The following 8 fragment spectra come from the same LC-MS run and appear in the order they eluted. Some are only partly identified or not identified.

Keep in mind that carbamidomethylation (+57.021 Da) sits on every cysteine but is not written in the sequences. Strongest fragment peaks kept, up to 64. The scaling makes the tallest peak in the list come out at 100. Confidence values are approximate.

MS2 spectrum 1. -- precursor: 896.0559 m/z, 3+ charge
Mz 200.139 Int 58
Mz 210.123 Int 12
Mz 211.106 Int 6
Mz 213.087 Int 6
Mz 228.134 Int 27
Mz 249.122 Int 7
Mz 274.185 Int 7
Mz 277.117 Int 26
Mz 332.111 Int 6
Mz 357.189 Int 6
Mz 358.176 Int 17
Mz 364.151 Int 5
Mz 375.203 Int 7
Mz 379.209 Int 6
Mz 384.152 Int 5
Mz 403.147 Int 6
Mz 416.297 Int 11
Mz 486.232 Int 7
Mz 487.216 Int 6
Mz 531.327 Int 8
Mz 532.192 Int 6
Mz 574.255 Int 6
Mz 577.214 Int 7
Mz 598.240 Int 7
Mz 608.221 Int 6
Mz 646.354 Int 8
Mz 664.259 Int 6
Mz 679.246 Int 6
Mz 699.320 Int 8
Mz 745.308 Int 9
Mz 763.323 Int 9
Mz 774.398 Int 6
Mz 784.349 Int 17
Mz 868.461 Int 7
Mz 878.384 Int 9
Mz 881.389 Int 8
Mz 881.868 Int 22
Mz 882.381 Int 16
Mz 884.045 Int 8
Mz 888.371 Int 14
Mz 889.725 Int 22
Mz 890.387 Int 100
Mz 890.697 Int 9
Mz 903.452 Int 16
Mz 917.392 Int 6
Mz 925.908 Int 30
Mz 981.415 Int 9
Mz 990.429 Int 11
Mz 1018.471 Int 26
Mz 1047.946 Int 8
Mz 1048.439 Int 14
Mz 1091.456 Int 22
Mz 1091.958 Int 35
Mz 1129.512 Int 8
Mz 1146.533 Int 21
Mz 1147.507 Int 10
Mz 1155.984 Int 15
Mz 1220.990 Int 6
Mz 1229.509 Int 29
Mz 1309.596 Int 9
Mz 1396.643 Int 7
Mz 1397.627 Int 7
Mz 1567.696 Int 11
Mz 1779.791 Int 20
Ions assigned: 416.297 -> y3+, 531.327 -> y4+, 646.354 -> y5+, 774.398 -> y6+, 903.452 -> y7+, 1018.471 -> y8+, 1146.533 -> y9+, 1309.596 -> y10+, 1396.643 -> y11+, 1567.696 -> y13+, 784.349 -> y13++, 1779.791 -> y15+, 890.387 -> y15++, 925.908 -> y16++, 990.429 -> y17++, 1047.946 -> y18++, 1091.456 -> y19++, 1155.984 -> y20++, 1229.509 -> y21++, 228.134 -> b2+, 375.203 -> b3+, 1129.512 -> y9-NH3+, 881.389 -> y15-H2O++, 881.868 -> y15-NH3++, 917.392 -> y16-NH3++, 981.415 -> y17-H2O++, 1220.990 -> y21-NH3++, 210.123 -> b2-H2O+, 211.106 -> b2-NH3+, 357.189 -> b3-H2O+, 358.176 -> b3-NH3+, 486.232 -> b4-H2O+, 487.216 -> b4-NH3+, 574.255 -> b5-NH3+, 888.371 -> b8-H2O+, 200.139 -> a2+, 889.725 -> precursor-H2O+++, 213.087 -> int PD, 249.122 -> int FE-CO, 277.117 -> int FE, 364.151 -> int FES, 384.152 -> int PDGN, 403.147 -> int SDEA, 1091.958 -> y19++ M+1
Best match: QVFESDEAPDGNSYQDEQDDLKR selected as M+1
Probability: 99%
Could also be: n/a
Monoisotopic mass: 2684.1474 Da | Matched intensity: 81% | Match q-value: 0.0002 | Taxon: Cricetulus griseus | Order not fixed by the main ion series: Q1-V2, P9-D10, G11-N12, L21-R23

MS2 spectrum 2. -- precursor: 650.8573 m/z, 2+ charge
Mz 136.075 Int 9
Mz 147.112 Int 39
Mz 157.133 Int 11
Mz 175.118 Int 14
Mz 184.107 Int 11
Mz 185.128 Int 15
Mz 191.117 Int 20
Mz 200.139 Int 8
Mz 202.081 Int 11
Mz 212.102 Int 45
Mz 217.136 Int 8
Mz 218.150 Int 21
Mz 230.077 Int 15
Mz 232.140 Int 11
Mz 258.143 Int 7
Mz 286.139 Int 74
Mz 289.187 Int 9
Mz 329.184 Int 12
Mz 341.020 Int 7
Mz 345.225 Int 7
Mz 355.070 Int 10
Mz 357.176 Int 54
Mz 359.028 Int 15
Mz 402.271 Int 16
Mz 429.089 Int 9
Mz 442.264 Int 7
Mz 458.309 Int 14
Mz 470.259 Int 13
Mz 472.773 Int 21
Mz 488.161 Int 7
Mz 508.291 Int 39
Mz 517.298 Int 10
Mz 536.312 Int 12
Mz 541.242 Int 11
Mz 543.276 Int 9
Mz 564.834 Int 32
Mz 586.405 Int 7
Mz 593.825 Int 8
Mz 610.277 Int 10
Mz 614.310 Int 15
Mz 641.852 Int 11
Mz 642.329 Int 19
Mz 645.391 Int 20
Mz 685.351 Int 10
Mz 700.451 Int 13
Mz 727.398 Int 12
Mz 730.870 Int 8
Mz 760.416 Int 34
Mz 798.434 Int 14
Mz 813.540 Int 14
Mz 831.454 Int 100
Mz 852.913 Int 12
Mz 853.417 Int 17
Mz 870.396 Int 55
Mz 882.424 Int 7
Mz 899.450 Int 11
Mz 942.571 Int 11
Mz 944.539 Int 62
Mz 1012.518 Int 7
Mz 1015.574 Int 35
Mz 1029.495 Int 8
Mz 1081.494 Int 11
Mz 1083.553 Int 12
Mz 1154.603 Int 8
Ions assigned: 147.112 -> y1+, 218.150 -> y2+, 289.187 -> y3+, 402.271 -> y4+, 517.298 -> y5+, 645.391 -> y6+, 760.416 -> y7+, 831.454 -> y8+, 944.539 -> y9+, 472.773 -> y9++, 1015.574 -> y10+, 508.291 -> y10++, 564.834 -> y11++, 286.139 -> b3+, 357.176 -> b4+, 470.259 -> b5+, 899.450 -> b9+, 1154.603 -> b12+, 200.139 -> y2-H2O+, 882.424 -> b9-NH3+, 258.143 -> a3+, 442.264 -> a5+, 641.852 -> precursor-H2O++, 157.133 -> int LA-CO, 185.128 -> int LA
Best match: GDLALADKDLAAK
Probability: 99%
Could also be: n/a
Monoisotopic mass: 1299.7034 Da | Mass error: -2.6 ppm | Matched intensity: 56% | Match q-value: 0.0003 | Taxon: Cricetulus griseus | Order not fixed by the main ion series: G1-D2

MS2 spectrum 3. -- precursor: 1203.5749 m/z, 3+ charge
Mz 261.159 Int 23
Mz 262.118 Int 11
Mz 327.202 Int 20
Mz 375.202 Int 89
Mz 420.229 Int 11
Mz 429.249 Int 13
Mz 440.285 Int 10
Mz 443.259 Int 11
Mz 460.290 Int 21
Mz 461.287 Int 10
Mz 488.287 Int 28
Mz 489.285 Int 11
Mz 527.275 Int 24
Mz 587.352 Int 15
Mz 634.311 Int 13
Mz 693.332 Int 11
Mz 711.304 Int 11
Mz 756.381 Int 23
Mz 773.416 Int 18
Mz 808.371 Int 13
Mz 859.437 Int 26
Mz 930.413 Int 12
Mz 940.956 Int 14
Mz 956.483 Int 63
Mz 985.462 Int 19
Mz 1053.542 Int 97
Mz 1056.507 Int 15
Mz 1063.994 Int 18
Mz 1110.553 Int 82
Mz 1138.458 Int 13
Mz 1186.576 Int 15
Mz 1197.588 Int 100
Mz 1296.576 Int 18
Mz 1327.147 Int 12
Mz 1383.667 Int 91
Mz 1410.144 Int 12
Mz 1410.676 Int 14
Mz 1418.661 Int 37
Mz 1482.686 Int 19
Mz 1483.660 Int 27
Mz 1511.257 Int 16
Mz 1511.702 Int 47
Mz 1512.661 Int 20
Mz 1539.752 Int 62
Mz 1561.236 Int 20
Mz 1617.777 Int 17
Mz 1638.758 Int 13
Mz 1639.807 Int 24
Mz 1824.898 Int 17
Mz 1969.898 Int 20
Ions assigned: 634.311 -> y5+, 859.437 -> y7+, 956.483 -> y8+, 1053.542 -> y9+, 527.275 -> y9++, 1110.553 -> y10+, 1197.588 -> y11+, 1383.667 -> y12+, 1539.752 -> y14+, 1824.898 -> y17+, 1418.661 -> y26++, 1511.702 -> y28++, 1561.236 -> y29++, 1617.777 -> y30++, 261.159 -> b2+, 375.202 -> b3+, 488.287 -> b4+, 587.352 -> b5+, 773.416 -> b7+, 1063.994 -> b20++, 1327.147 -> b25++, 1410.144 -> y26-NH3++, 756.381 -> b7-NH3+, 460.290 -> a4+, 262.118 -> int FN, 327.202 -> int NLV
Best match: LFNLVGEPSIHCTSNDGQ[+0.9840]VGVWSGPPPQCIDVK
Probability: 25%
Could also be: LFNLVGEPSIHCTSN[+0.9840]DGQVGVWSGPPPQCIDVK, 15%
Same sequence; the site is what is uncertain.

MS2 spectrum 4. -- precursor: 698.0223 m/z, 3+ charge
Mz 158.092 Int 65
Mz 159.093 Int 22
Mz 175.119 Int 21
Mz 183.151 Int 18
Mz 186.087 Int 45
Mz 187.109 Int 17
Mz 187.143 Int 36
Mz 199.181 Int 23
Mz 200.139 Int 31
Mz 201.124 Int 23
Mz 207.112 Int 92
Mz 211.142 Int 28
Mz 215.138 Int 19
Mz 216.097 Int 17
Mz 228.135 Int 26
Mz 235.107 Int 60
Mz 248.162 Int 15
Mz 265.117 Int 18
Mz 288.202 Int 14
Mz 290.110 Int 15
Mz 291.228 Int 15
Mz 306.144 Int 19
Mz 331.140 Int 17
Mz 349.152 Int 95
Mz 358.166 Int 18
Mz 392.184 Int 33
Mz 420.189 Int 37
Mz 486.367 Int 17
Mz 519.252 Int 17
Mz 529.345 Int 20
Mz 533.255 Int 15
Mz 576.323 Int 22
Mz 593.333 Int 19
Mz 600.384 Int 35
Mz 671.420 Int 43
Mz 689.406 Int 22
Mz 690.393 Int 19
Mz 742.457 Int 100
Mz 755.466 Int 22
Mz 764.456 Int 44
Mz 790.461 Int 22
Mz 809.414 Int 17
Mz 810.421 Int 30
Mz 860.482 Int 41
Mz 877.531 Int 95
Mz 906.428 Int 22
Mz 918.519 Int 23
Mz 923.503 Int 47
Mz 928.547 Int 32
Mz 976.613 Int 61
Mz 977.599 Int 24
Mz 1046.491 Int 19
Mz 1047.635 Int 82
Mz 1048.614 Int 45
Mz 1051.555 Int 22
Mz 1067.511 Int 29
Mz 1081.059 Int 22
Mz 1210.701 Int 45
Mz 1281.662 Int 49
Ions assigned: 175.119 -> y1+, 288.202 -> y2+, 529.345 -> y4+, 600.384 -> y5+, 671.420 -> y6+, 742.457 -> y7+, 928.547 -> y9+, 228.135 -> b2+, 906.428 -> b8+, 158.092 -> y1-NH3+, 200.139 -> a2+
Best match: NLETYGLDPCSVAAALQLR selected as M+1
Probability: 99%
Could also be: n/a
Monoisotopic mass: 2090.0466 Da | Matched intensity: 21% | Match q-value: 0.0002 | Order not fixed by the main ion series: N1-L2, E3-D8, P9-C10, S11-V12, L16-Q17

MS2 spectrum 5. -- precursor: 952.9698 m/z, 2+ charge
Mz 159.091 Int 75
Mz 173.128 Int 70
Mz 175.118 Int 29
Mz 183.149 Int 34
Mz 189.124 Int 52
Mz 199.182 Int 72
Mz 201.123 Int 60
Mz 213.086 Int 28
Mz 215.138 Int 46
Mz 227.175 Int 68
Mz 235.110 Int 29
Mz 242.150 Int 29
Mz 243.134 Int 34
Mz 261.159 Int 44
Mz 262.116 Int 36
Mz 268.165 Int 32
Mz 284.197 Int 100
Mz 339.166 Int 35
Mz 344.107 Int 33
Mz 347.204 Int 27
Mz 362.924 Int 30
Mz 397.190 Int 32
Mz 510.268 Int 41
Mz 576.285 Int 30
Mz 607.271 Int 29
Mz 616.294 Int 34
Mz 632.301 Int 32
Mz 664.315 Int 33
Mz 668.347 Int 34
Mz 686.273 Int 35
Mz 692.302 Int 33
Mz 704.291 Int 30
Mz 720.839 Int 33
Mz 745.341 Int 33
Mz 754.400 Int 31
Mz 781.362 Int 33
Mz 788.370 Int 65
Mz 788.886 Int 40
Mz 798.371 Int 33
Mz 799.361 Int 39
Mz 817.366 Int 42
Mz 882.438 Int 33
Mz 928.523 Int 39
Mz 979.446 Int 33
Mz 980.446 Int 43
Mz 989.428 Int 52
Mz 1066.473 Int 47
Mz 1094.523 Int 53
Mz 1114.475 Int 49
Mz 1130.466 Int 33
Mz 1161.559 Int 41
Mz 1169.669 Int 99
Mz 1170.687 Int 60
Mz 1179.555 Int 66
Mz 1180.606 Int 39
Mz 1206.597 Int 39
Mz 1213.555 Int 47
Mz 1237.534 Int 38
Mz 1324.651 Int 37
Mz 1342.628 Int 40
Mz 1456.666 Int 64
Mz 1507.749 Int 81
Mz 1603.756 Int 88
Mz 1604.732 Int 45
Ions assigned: 189.124 -> y2+, 235.110 -> b2+, 979.446 -> b9+, 1066.473 -> b10+, 1179.555 -> b11+, 1342.628 -> b12+, 1456.666 -> b14+, 1603.756 -> b15+, 284.197 -> y3-H2O+, 1161.559 -> b11-H2O+
Best match: SFKPDFGAESIYGGFLLG
Probability: 90%
Could also be: n/a
Monoisotopic mass: 1903.9356 Da | Mass error: -5.5 ppm | Matched intensity: 20% | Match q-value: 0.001 | Order not fixed by the main ion series: S1-F2, K3-E9, L17-G18

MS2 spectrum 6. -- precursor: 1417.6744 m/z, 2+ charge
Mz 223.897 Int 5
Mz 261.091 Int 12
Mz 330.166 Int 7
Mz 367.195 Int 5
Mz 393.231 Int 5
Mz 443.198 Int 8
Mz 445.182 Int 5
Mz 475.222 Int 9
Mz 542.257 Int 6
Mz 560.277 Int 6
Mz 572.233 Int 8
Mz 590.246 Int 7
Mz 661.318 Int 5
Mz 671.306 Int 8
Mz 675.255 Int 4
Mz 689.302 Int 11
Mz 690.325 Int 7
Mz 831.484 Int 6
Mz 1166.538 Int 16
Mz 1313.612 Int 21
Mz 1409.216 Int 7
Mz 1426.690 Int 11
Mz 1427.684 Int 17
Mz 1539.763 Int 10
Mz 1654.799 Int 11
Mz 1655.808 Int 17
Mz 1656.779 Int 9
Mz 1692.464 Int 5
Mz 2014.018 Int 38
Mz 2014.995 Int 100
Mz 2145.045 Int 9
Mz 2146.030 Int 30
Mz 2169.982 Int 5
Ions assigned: 393.231 -> y3+, 1166.538 -> y11+, 1313.612 -> y12+, 1426.690 -> y13+, 1539.763 -> y14+, 1654.799 -> y15+, 2014.018 -> y18+, 2145.045 -> y19+, 330.166 -> b3+, 590.246 -> b5+, 443.198 -> b4-H2O+, 572.233 -> b5-H2O+, 671.306 -> b6-H2O+, 1427.684 -> y13+ M+1, 1655.808 -> y15+ M+1
Best match: ESLMEVMPYVDILFGNETEAATFAR selected as M+1
Probability: 90%
Could also be: n/a
Monoisotopic mass: 2832.3350 Da | Matched intensity: 45% | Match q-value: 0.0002 | Taxon: Cricetulus griseus | Order not fixed by the main ion series: E1-L3, M4-E5, P8-V10, G15-T22, F23-R25

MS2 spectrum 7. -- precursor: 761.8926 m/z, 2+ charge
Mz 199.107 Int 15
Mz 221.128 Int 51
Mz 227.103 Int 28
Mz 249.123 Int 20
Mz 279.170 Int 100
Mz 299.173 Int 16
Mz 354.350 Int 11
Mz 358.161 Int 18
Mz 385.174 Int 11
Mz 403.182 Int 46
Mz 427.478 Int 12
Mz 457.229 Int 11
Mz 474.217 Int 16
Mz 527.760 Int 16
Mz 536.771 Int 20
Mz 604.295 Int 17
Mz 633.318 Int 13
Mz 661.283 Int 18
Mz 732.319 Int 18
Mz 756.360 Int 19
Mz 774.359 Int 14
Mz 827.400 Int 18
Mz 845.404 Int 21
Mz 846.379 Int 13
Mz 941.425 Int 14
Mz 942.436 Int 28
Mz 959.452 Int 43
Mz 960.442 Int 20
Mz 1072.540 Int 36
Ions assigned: 279.170 -> y2+, 661.283 -> b6+, 774.359 -> b7+, 845.404 -> b8+, 959.452 -> b9+, 1072.540 -> b10+, 756.360 -> b7-H2O+, 827.400 -> b8-H2O+, 941.425 -> b9-H2O+, 942.436 -> b9-NH3+, 221.128 -> int TF-CO, 249.123 -> int TF, 299.173 -> int LAN
Best match: LGTMEELANLATFL
Probability: 90%
Could also be: n/a
Monoisotopic mass: 1521.7749 Da | Mass error: -2.8 ppm | Matched intensity: 58% | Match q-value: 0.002 | Order not fixed by the main ion series: L1-E6, A11-T12, F13-L14

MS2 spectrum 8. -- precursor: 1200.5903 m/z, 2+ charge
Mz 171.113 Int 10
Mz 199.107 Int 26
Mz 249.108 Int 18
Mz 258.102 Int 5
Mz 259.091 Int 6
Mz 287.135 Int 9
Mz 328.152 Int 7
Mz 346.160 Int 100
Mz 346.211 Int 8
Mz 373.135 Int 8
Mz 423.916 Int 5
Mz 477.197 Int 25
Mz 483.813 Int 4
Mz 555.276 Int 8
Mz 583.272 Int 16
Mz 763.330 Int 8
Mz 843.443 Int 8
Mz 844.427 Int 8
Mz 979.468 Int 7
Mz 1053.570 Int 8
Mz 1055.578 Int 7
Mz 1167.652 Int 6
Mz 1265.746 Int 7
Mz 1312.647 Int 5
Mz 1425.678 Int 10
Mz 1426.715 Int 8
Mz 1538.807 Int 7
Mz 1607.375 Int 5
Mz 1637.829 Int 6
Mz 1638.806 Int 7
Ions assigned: 249.108 -> y2+, 346.160 -> y3+, 477.197 -> y4+, 763.330 -> y7+, 373.135 -> b4+, 583.272 -> b6+, 979.468 -> b10+, 1312.647 -> b12+, 1425.678 -> b13+, 1538.807 -> b14+, 1637.829 -> b15+, 328.152 -> y3-H2O+, 555.276 -> a6+, 171.113 -> int GL, 199.107 -> int PT, 259.091 -> int EE, 287.135 -> int TGQ
Best match: GGEEPLPEGLFWLLVTGQMPTE
Probability: 90%
Could also be: n/a
Monoisotopic mass: 2399.1719 Da | Mass error: -2.4 ppm | Matched intensity: 77% | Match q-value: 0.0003 | Taxon: Cricetulus griseus | Order not fixed by the main ion series: G1-E4, P5-L6, P7-L10, F11-W12, T16-Q18, T21-E22

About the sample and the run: The sample was prepared from Cricetulus griseus. The sample: strain: CHO-K1 (monoclonal antibody producing); material: cells; medium: SFM-II; treatment: temperature shift to 31 °C. The protease here was trypsin. Spectra were acquired by HCD fragmentation; the instrument was Orbitrap Eclipse.